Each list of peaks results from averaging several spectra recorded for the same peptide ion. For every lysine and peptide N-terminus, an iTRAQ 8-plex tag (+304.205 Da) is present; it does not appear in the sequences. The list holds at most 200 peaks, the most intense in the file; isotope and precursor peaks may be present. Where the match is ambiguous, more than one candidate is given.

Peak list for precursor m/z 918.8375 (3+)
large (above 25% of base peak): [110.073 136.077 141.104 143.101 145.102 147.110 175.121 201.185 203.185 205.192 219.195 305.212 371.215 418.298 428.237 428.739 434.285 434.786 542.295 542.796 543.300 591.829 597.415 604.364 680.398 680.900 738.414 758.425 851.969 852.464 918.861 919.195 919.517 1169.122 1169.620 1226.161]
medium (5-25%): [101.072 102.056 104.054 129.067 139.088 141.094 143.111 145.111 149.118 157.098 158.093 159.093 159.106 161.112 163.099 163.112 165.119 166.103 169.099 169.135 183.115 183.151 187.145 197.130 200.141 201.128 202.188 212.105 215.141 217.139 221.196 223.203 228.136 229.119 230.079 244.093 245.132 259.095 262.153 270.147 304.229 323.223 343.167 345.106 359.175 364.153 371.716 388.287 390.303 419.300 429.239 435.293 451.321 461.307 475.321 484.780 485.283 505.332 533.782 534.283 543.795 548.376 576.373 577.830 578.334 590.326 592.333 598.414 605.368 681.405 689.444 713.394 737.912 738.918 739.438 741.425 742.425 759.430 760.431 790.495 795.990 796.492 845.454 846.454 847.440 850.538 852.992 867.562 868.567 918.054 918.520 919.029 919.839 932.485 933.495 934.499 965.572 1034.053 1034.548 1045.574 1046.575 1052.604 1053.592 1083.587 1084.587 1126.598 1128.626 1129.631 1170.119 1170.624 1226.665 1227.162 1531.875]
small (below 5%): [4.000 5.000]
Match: ISALTFDLDDTLYDNRPVILR 99%
Calculated monoisotopic mass: 2753.4906 Da
From protein: 5-amino-6-(5-phospho-D-ribitylamino)uracil phosphatase YigB (yigB, P0ADP0)
Residues: 10-30
Organism: Escherichia coli
Residues the ladder does not order: L4-D7, L8-D9, T11-D14, N15-R16, P17-L20
What each peak is: immonium Y at 136.077, y1-NH3 at 158.093, y1 at 175.121, cleaved tag at 305.212, internal TFD at 364.153, a1 at 390.303, b1 at 418.298, b1+i at 419.300, y7^2 at 434.285, y7^2+i at 434.786, y7^2+2i at 435.293, b2 at 505.332, a3 at 548.376, b3 at 576.373, y5 at 597.415, y5+i at 598.414, y11^2 at 680.398, y11^2+i at 680.900, y11^2+2i at 681.405, y12^2 at 737.912, y12^2+i at 738.414, y12^2+2i at 738.918, y7-NH3 at 850.538, y14^2 at 851.969, y14^2+i at 852.464, y7 at 867.562, y7+i at 868.567, y8-NH3 at 965.572, b7 at 1052.604, b7+i at 1053.592, y9-NH3 at 1128.626, y9-NH3+i at 1129.631, y20^2 at 1169.122, y20^2+i at 1169.620, y20^2+2i at 1170.119, y20^2+3i at 1170.624

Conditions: Biological source: Escherichia coli. Fragmentation used: HCD.